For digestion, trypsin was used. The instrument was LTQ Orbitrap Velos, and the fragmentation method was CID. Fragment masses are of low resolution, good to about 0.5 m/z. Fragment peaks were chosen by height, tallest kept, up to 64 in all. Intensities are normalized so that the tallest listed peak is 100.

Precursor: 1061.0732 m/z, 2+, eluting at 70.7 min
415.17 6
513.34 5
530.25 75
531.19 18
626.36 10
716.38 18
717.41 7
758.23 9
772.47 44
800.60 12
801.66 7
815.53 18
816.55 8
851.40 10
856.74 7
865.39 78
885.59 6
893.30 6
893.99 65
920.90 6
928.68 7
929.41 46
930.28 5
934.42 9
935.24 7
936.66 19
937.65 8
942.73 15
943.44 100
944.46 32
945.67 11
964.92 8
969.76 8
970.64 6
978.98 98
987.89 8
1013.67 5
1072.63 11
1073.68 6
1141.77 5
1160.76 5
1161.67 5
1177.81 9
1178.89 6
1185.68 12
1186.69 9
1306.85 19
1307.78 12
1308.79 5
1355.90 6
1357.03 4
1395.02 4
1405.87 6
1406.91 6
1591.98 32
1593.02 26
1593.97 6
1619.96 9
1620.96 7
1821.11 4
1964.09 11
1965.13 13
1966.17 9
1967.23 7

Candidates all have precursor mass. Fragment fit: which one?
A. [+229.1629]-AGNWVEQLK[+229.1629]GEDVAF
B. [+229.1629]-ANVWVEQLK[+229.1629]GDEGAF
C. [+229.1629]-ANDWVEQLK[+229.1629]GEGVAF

C, [+229.1629]-ANDWVEQLK[+229.1629]GEGVAF. Matched fragment ions of the b and y series: 4 for A, 5 for B and 18 for C.

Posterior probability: 99%
Matched peaks: 943.44 is b13++; 978.98 is b14++; 865.39 is b11++; 530.25 is b3; 1591.98 is y12; 1593.02 is y12 isotope; 1306.85 is y10; 936.66 is y7; 531.19 is b3 isotope; 716.38 is b4; 815.53 is b5; 1307.78 is y10 isotope; 1185.68 is b8; 800.60 is b10++; 1072.63 is b7; 1177.81 is y9; 1186.69 is b8 isotope; 937.65 is y7 isotope; 816.55 is b5 isotope; 717.41 is b4 isotope; 1405.87 is y11; 1406.91 is y11 isotope; 1073.68 is b7 isotope; 1178.89 is y9 isotope; 1160.76 is y9-NH3; 513.34 is b3-NH3; 1821.11 is y14